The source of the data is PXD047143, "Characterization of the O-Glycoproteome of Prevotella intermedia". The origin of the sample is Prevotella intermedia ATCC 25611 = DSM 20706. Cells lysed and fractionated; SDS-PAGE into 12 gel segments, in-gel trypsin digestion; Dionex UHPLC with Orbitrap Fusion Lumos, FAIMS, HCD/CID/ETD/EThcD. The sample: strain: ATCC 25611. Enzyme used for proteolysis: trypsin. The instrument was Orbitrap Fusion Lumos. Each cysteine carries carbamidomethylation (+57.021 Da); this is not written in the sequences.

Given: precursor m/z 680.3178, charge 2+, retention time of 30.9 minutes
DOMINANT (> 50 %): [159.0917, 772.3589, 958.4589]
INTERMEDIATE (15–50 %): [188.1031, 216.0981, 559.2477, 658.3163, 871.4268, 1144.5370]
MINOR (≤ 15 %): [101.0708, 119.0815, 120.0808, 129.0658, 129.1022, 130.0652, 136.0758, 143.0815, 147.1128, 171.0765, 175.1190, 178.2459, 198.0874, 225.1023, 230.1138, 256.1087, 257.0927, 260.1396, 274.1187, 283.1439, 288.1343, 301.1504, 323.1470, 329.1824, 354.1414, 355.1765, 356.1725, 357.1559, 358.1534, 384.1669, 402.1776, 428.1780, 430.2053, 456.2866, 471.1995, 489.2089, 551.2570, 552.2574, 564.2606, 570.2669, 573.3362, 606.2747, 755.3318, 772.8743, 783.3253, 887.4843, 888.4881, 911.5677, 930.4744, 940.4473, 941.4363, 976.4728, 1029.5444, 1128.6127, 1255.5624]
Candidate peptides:
1. NTWSVNVEN(-nh3)GTR | favoured
Observed mass: 1358.621 Da
Peak labels:
159.0917 → W immonium
175.1190 → y1
188.1031 → a2
198.0874 → b2-H2O
216.0981 → b2
256.1087 → internal-WS-H2O
260.1396 → internal-TW-CO
274.1187 → internal-WS
288.1343 → internal-TW
301.1504 → internal-SVN
384.1669 → b3-H2O
402.1776 → b3
430.2053 → y4
471.1995 → b4-H2O
489.2089 → b4
559.2477 → y5
564.2606 → y10-NH3++
570.2669 → b5-H2O
658.3163 → y6
755.3318 → y7-NH3
772.3589 → y7
871.4268 → y8
940.4473 → y9-H2O
941.4363 → y9-NH3
958.4589 → y9
1144.5370 → y10